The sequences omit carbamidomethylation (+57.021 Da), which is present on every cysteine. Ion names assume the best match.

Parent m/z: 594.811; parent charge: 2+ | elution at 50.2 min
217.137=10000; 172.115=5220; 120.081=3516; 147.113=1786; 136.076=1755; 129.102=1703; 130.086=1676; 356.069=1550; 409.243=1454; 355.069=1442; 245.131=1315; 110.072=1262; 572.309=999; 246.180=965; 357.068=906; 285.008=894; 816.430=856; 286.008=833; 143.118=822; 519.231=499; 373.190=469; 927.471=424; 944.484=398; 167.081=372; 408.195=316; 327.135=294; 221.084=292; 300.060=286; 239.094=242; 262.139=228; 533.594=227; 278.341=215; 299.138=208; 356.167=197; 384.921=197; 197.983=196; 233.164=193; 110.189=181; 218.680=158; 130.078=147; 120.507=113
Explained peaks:
mz,ion
129.102,y(1)-H2O
130.086,y(1)-NH3
136.076,imm. Y
147.113,y(1)
217.137,a(2)
245.131,b(2)
246.180,y(2)
299.138,internal YY-CO
327.135,internal YY
356.167,b(3)-NH3
373.190,b(3)
408.195,internal MLY
409.243,y(3)
572.309,y(4)
816.430,y(6)
927.471,y(7)-NH3
944.484,y(7)
Leading candidate: MIQMLYYVK (prob. 0.99)
Modifications: none | Monoisotopic mass: 1187.6083 Da | Matched intensity: 55% | From protein: Histamine N-methyltransferase (HNMT, P50135) | Position in protein: 141-149 | Protein's organism: Homo sapiens | Neutral mass: 1187.607 Da

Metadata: Biological source: Homo sapiens. Fragmentation by HCD.